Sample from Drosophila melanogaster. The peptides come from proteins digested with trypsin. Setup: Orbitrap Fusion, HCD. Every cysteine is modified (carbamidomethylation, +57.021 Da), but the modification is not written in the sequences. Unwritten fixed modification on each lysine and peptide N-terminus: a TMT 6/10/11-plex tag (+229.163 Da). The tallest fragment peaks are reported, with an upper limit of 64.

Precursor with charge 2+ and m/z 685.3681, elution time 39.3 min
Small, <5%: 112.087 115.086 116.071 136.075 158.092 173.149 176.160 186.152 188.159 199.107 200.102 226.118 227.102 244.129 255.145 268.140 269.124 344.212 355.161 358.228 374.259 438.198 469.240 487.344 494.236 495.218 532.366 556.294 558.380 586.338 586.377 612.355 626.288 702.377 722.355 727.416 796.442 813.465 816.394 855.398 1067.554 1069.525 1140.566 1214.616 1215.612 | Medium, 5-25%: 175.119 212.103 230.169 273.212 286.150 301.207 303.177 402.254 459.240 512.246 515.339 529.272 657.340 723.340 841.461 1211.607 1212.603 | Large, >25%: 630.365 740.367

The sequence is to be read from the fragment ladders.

The neutral mass of the precursor (m/z 685.3681, 2+) is 1368.722 Da.

Reading the y ions from the C-terminus, with water plus a proton (19.018) as the start:
y1 175.119: +156.101 = R
y2 303.177: +128.058 = Q
y4 529.272: +226.095 = maybe E + P; order not shown
y6 740.367: +211.095 = maybe N + P; order not shown
y7 855.398: +115.031 = D
y9 1069.525: +214.127 = maybe L/I + T; order not shown
From the last y ion to the whole peptide (MH+): 300.20 = A with the terminal +229.16

b ions, from the N-terminus, starting at a proton (1.007):
b1 301.207: +300.200 = A with the terminal +229.16
b2 402.254: +101.047 = T
b3 515.339: +113.085 = L/I
b4 630.365: +115.026 = D
b5 727.416: +97.051 = P
b6 841.461: +114.045 = N
b8 1067.554: +226.093 = maybe E + P; order not shown
Spacing between the final b ion and MH+ minus water: 284.16 = maybe Q + R; order not shown

Reading, N- to C-terminus: ATLDPN<226.093>QR (unresolved stretches are given as masses). L = Leu or Ile.

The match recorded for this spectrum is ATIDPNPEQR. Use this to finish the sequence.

PE accounts for the 226.093 gap (calc. 226.095).
Calculated mass 1368.720 Da; observed 1368.722 Da.

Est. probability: 99%
Interpreted peaks: 112.087 immonium R-NH3, 158.092 y1-NH3, 175.119 y1, 199.107 internal PE-CO, 212.103 internal PN, 227.102 internal PE, 230.169 tag ion, 273.212 a1, 286.150 y2-NH3, 301.207 b1, 303.177 y2, 355.161 internal PEQ, 374.259 a2, 402.254 b2, 438.198 internal PNPE, 487.344 a3, 512.246 y4-NH3, 515.339 b3, 529.272 y4, 612.355 b4-H2O, 626.288 y5-NH3, 630.365 b4, 722.355 y6-H2O, 723.340 y6-NH3, 727.416 b5, 740.367 y6, 813.465 a6, 841.461 b6, 855.398 y7, 1067.554 b8, 1069.525 y9